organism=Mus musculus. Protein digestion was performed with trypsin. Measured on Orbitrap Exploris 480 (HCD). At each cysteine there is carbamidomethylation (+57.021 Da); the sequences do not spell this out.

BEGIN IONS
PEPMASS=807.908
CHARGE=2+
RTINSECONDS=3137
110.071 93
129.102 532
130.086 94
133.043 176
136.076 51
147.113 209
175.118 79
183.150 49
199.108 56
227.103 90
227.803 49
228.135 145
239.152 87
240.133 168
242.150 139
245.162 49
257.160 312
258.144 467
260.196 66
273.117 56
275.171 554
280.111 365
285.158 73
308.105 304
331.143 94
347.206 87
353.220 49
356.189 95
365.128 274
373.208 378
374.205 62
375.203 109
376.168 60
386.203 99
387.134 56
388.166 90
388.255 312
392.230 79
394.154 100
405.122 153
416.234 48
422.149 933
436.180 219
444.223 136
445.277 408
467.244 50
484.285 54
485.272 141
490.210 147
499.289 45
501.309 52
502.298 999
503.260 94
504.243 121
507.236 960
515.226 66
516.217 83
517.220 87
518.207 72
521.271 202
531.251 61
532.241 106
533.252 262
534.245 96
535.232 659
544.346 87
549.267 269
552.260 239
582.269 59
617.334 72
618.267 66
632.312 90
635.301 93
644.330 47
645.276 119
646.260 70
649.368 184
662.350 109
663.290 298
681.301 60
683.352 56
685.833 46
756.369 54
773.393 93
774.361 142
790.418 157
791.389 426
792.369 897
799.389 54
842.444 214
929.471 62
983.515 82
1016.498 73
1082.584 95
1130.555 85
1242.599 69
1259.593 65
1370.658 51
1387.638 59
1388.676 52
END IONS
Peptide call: KVQENSSPLVCPEK, probability 0.99
Bonds covered: 10 of 13 | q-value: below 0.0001 | Protein match: tRNA N(3)-cytidine methyltransferase METTL2 (Mettl2, Q8BMK1) | Taxon: Mus musculus | Neutral mass: 1613.801 Da
Explained peaks: 129.10 y1-H2O, 130.09 y1-NH3, 133.04 immonium C(cam), 147.11 y1, 258.14 y2-H2O, 373.21 y3, 485.27 b4, 515.23 y4-H2O, 516.22 y4-NH3, 632.31 y5, 799.39 prec-NH3++, 842.44 y7, 929.47 y8, 983.52 b9, 1016.50 y9, 1082.58 b10, 1130.56 y10, 1242.60 b11, 1259.59 y11, 1387.64 y12